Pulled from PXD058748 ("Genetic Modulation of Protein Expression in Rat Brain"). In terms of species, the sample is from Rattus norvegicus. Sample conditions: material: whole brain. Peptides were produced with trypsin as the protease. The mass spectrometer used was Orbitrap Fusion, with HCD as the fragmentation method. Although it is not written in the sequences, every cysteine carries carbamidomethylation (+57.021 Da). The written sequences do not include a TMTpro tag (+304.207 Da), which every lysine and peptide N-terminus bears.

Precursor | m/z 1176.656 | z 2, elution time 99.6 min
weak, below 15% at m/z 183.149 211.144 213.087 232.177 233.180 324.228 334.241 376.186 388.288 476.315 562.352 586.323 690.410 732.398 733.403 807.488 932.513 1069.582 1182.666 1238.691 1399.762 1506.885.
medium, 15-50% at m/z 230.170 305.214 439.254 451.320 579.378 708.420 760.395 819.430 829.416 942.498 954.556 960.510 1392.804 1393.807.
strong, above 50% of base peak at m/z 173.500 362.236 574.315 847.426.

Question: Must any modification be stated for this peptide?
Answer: Nope.

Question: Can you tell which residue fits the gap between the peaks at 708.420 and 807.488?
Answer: Gap of 99.068 observed, consistent with residue mass 99.068 for valine (V).

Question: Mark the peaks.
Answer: 451.320 = y1 | 579.378 = y2 | 708.420 = y3 | 807.488 = y4 | 954.556 = y5 | 1069.582 = y6 | 1182.666 = y7 | 1392.804 = y9 | 362.236 = b1 | 574.315 = b3 | 760.395 = b4 | 847.426 = b5 | 960.510 = b6 | 562.352 = y2-17 | 690.410 = y3-18 | 829.416 = b5-18 | 942.498 = b6-18 | 334.241 = a1 | 732.398 = a4 | 819.430 = a5 | 932.513 = a6 | 183.149 = internal IP-28 | 211.144 = internal IP | 213.087 = internal PD | 324.228 = internal IPI | 376.186 = internal LDF | 439.254 = internal PILD | 586.323 = internal PILDF | 305.214 = intact tag | 1393.807 = y9 iso1

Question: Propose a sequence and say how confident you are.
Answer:
#1 GPDWSIPILDFVEQK (0.99)

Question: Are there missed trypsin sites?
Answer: No.

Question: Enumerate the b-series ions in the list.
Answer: b1, b3, b4, b5 and b6.

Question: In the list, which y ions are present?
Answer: y1, y2, y3, y4, y5, y6, y7 and y9.

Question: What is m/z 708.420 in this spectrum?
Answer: At m/z 708.420 the ion is y3, which denotes the last 3 residues (EQK), charge 1+.